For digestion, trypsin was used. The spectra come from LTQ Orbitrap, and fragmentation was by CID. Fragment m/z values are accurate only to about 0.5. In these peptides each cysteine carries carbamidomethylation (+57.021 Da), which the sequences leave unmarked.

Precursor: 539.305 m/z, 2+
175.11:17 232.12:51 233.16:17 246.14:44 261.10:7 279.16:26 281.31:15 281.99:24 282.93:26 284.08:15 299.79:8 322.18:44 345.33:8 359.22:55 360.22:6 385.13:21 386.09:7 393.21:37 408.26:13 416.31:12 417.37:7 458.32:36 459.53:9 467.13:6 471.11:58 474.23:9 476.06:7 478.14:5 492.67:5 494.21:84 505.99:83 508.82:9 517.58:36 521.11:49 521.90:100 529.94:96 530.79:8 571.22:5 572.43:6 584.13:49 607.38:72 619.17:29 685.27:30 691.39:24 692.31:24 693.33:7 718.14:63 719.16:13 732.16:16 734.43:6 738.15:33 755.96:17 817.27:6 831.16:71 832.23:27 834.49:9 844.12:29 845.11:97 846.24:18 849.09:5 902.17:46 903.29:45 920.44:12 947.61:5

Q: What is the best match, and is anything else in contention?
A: [Carbamyl]-SLNILTAFR
Conf.: 0.90

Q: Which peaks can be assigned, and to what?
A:
y1+ 175.11
y2+ 322.18
y3+ 393.21
b4+ 471.11
y8++ 474.23
y4-H2O+ 476.06
y4+ 494.21
parent-H2O++ 529.94
b5+ 584.13
y5+ 607.38
b6+ 685.27
y7-NH3+ 817.27
y7+ 834.49
y8+ 947.61

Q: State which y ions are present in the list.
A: y1, y2, y3, y4, y5, y7 and y8.

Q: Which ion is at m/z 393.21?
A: m/z 393.21 is labelled y3+, which refers to the last 3 residues (AFR), charge 1+.

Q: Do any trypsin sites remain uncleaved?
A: Missed cleavages: none.

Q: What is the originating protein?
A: Endoplasmic reticulum resident protein 29 (Erp29, P57759), residues 245 to 253.